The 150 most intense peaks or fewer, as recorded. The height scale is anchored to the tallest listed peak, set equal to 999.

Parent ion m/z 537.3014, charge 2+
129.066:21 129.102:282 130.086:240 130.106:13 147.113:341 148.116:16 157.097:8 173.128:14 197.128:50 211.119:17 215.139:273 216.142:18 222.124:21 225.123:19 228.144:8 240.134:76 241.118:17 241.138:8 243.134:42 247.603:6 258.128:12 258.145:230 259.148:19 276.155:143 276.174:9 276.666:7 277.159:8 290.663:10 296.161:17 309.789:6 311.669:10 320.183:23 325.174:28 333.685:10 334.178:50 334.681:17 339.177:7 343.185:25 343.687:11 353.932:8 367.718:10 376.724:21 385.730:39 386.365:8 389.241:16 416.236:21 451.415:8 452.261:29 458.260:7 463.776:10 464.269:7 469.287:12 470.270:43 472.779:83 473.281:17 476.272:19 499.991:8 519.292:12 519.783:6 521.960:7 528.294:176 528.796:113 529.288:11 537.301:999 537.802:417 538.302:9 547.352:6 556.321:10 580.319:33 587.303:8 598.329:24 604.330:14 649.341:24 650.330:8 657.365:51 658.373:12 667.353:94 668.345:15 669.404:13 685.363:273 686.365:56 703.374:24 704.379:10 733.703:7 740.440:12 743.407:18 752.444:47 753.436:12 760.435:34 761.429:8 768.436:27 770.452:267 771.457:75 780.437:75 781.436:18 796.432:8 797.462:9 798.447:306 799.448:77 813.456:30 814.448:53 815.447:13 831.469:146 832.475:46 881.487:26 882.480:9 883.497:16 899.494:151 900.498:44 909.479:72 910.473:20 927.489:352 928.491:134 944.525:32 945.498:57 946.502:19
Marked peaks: p²⁺ 537.301, p²⁺ isotope 537.802, b8 927.489, y1 147.113, b7 798.447, y1-H2O 129.102, a2 215.139, b6 685.363, a7 770.452, y1-NH3 130.086, y2-H2O 258.145, p-H2O²⁺ 528.294, a8 899.494, y7 831.469, y2 276.155, b8 isotope 928.491, p-H2O²⁺ isotope 528.796, b6-H2O 667.353, y8²⁺ 472.779, b7 isotope 799.448, a7 isotope 771.457, b7-H2O 780.437, b8-H2O 909.479, b6 isotope 686.365, y7-NH3 814.448, a6 657.365, b6-H2O²⁺ 334.178, y7 isotope 832.475, a8 isotope 900.498, b4 470.270, b2 243.134, y6 760.435, b5-H2O 580.319, y7-H2O 813.456, b4-H2O 452.261, b6²⁺ 343.185, b5 598.329, y7²⁺ 416.236, y4 476.272, y2-H2O isotope 259.148, b2-H2O 225.123, y6-NH3 743.407, b7-H2O isotope 781.436, a2 isotope 216.142, b6-H2O²⁺ isotope 334.681, y8²⁺ isotope 473.281, b3-H2O 296.161, y3 389.241, y1 isotope 148.116, y5 604.330, y1-H2O isotope 130.106, y7-NH3 isotope 815.447, int. IARQ 469.287, a6 isotope 658.373, b6²⁺ isotope 343.687, b5-H2O²⁺ 290.663, y8-H2O²⁺ 463.776, p²⁺ 2nd isotope 538.302, y5-NH3 587.303, int. AR 228.144, y2 isotope 277.159, y4-H2O 458.260, y8-NH3²⁺ 464.269
Sequences that fit:
1. EIARQSIEK, firm
Precursor error: +0.5 ppm; Intensity explained: 87%; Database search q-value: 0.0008; Protein: Kinesin-like protein KIF20B isoform X1 (LOC113499871, A0A7E5W7P1); Protein positions: 1179-1187; Protein's organism: Trichoplusia ni

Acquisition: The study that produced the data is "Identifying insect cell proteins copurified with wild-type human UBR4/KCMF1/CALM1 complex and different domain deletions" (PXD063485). The sample derives from Trichoplusia ni. Conditions of this sample: strain: High Five cells; material: purified recombinant human UBR4/KCMF1/CALM1 complex with copurified insect proteins; extract: HisTrap affinity and size-exclusion purification. Cleaved with trypsin. Acquisition: HCD on Orbitrap Exploris 480.